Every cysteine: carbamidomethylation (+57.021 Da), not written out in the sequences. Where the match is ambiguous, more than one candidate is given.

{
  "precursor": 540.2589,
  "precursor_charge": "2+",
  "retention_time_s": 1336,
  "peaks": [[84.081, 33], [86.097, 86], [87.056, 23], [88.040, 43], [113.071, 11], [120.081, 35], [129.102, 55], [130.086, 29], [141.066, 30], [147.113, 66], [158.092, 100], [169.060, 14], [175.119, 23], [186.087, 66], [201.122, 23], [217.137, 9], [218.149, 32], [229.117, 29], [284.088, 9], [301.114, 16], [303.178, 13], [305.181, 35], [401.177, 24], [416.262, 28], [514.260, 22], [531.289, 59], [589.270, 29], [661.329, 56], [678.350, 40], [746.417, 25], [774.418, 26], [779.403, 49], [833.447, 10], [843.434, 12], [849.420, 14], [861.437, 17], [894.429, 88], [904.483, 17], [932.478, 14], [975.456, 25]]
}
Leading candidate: NADTFDIQR, secure
Modified residues: none
Theoretical neutral mass: 1078.5043 Da
Precursor error: -1.0 ppm
Matched intensity: 61%
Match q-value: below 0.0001
Precursor neutral mass: 1078.503 Da
Ions assigned:
a2 158.092
y7 894.429
imm. L/I 86.097
b2 186.087
y4 531.289
y5-NH3 661.329
y6 779.403
imm. D 88.040
y5 678.350
imm. F 120.081
int(DI) 229.117
y3 416.262
y1 175.119
int(DI-CO) 201.122
a1 87.056
y4-NH3 514.260
b3 301.114
b2-NH3 169.060
y2 303.178
b3-NH3 284.088
Likely co-fragmented peptide: REDIFISAK/2 at m/z 539.80, with y1 147.113, y2 218.149, y3 305.181, b3 401.177, b6 774.418, b8 932.478

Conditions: Organism: Nezara viridula. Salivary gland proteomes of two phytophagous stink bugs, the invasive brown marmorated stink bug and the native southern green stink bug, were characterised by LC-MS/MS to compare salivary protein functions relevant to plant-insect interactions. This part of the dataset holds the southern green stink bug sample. Experimental condition: material: salivary glands; sex and stage: mature female; extract: soluble protein extract, trypsin digest. Enzyme used for proteolysis: trypsin. The peptides were measured on Q Exactive Plus.